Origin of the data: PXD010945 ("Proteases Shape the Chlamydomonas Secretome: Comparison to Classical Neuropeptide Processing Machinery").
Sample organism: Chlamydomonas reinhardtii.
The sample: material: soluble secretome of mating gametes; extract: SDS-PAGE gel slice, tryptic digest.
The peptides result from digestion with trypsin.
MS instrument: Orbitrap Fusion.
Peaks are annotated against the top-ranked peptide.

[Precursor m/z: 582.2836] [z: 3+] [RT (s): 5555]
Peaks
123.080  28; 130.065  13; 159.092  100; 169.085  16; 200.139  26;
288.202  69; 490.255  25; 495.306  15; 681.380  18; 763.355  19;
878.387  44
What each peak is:
288.202  y2
490.255  y4
763.355  y7
878.387  y8
495.306  b4
681.380  b5
159.092  imm. W
Call: QRPLWWDSADSDIR
Conf.: 0.90
Mass error: -2.2 ppm; Matched intensity: 78%; Cleavages seen: 6 of 13; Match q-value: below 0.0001; Measured neutral mass: 1743.829 Da; Order taken from the database: Q1-L4, S8-D10, S11-D12, I13-R14